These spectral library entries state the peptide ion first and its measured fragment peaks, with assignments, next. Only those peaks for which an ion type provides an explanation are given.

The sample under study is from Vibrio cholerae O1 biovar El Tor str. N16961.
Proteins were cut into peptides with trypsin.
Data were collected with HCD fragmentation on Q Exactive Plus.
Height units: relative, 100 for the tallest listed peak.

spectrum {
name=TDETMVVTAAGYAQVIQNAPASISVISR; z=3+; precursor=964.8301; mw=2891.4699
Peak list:
136.07:17.9 = imm. Y
175.12:7.6 = y1+
201.12:3.9 = internal VT
217.08:4.2 = b2+
262.15:13.2 = y2+
346.12:9.2 = b3+
375.23:10.6 = y3+
429.16:4.6 = b4-H2O+
560.19:4.9 = b5-H2O+
561.33:18.7 = y5+
578.21:9.9 = b5+
659.27:5.1 = b6-H2O+
677.28:14.3 = b6+
758.34:4.0 = b7-H2O+
761.44:8.1 = y7+
776.34:8.2 = b7+
877.38:3.8 = b8+
929.54:100.0 = y9+
1000.58:24.2 = y10+
1114.62:34.9 = y11+
1242.68:34.2 = y12+
1355.75:19.0 = y13+
1454.82:4.0 = y14+
}
Est. probability: 99%

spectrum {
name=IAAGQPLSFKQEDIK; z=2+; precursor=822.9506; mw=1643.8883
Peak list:
101.07:9.9 = imm. Q
129.07:8.6 = internal AG
129.10:29.3 = y1-H2O+
130.09:8.8 = y1-NH3+
143.08:9.0 = internal AA
147.11:25.6 = y1+
157.13:9.2 = a2+
185.13:25.8 = b2+
186.09:8.4 = internal GQ
256.16:12.7 = b3+
257.12:14.5 = internal AGQ
260.20:23.9 = y2+
328.16:20.0 = internal AAGQ
396.22:10.9 = internal GQPL
441.24:14.0 = b5+
602.83:14.2 = y10++
632.32:9.2 = y5+
760.42:8.4 = y6+
766.40:8.4 = y14++
994.52:22.3 = y8+
1204.65:100.0 = y10+
1385.68:10.1 = b13+
}
Est. probability: 99%

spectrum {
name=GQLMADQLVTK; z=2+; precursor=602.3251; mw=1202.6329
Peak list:
101.07:20.0 = imm. Q
129.10:53.8 = y1-H2O+
147.11:17.0 = y1+
169.06:34.6 = b2-NH3+
186.09:100.0 = b2+
248.16:18.1 = y2+
299.17:32.2 = b3+
347.23:12.9 = y3+
428.21:13.5 = internal ADQL
703.40:21.8 = y6+
774.43:64.6 = y7+
888.44:75.8 = y8-NH3+
905.47:55.5 = y8+
1018.56:34.3 = y9+
}
Est. probability: 99%

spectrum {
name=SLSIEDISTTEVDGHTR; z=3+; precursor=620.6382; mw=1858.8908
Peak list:
110.07:4.0 = imm. H
173.13:100.0 = a2+
175.12:3.1 = y1+
201.12:37.5 = b2+
227.06:2.3 = internal ED-H2O
243.13:3.4 = internal IE
245.07:8.7 = internal ED
270.14:9.3 = b3-H2O+
276.16:3.5 = y2+
288.15:7.6 = b3+
312.15:2.9 = internal SIE-H2O
330.16:4.8 = internal SIE
340.15:2.6 = internal IED-H2O
358.16:6.7 = internal IED
383.23:2.7 = b4-H2O+
445.19:14.9 = internal SIED
470.25:17.2 = y4+
551.75:4.1 = y10++
585.27:15.9 = y5+
608.30:2.5 = y11++
684.34:12.1 = y6+
730.33:4.4 = y13++
813.38:12.8 = y7+
914.43:17.1 = y8+
1015.47:16.6 = y9+
1084.49:3.8 = y10-H2O+
1102.51:33.4 = y10+
}
Est. probability: 99%

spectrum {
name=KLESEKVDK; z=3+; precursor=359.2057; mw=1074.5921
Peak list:
102.05:17.2 = imm. E
129.10:100.0 = y1-H2O+
130.09:31.1 = y1-NH3+
147.11:32.0 = y1+
225.16:8.5 = b2-NH3+
262.14:19.5 = y2+
353.53:5.5 = prec-NH3+++
354.20:8.1 = b3-NH3+
361.21:21.7 = y3+
408.71:8.5 = y7-H2O++
474.26:7.8 = y8++
489.30:8.0 = y4+
705.37:24.9 = y6+
834.42:13.2 = y7+
}
Est. probability: 99%

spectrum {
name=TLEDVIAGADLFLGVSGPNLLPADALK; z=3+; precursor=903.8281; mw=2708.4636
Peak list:
120.08:28.4 = imm. F
129.10:7.5 = y1-H2O+
147.11:5.4 = y1+
187.14:17.8 = a2+
197.13:5.4 = b2-H2O+
212.10:6.8 = internal PN
215.10:5.4 = internal DV
215.14:18.3 = b2+
325.19:6.0 = internal PNL
331.23:5.3 = y3+
355.16:6.2 = internal PADA
459.21:16.7 = b4+
468.24:8.7 = internal PADAL
526.31:9.6 = y10++
530.28:9.5 = a5+
540.26:12.1 = b5-H2O+
558.28:20.2 = b5+
614.35:100.0 = y6+
653.35:6.4 = b6-H2O+
671.36:11.7 = b6+
724.39:6.4 = b7-H2O+
727.43:30.4 = y7+
742.40:8.0 = b7+
840.52:10.1 = y8+
870.45:6.5 = b9+
985.48:10.6 = b10+
1051.61:31.0 = y10+
1098.56:11.7 = b11+
1108.63:34.9 = y11+
1195.66:42.6 = y12+
1245.64:6.8 = b12+
1294.73:6.0 = y13+
1351.76:14.5 = y14+
}
Est. probability: 99%